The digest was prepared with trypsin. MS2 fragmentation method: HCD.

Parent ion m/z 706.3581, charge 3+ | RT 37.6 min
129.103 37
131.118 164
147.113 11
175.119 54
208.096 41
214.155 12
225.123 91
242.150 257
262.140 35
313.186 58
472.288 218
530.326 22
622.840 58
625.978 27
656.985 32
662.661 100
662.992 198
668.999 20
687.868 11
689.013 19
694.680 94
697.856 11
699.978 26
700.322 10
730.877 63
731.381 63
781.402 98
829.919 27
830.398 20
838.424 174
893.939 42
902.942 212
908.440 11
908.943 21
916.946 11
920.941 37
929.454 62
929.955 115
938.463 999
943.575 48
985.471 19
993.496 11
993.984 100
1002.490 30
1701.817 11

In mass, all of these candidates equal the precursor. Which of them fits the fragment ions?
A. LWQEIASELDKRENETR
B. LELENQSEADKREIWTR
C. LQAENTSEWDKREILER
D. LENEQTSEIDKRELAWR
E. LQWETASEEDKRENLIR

C. Compare the matched b and y ions: 2 for A, 2 for B, 13 for C, 2 for D and 4 for E.

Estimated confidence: 0.99
Fragment ions: 175.12 [y1] | 214.16 [a2] | 225.12 [b2-NH3] | 242.15 [b2] | 313.19 [b3] | 472.29 [y7(2+)] | 530.33 [y4] | 622.84 [y9(2+)] | 625.98 [y15(3+)] | 730.88 [y11(2+)] | 731.38 [y11(2+)+i] | 781.40 [y12(2+)] | 829.92 [y13-NH3(2+)] | 838.42 [y13(2+)] | 893.94 [y14-H2O(2+)] | 902.94 [y14(2+)] | 929.45 [y15-H2O(2+)] | 929.96 [y15-NH3(2+)] | 938.46 [y15(2+)] | 943.58 [y7] | 993.50 [y16-H2O(2+)] | 993.98 [y16-NH3(2+)] | 1002.49 [y16(2+)]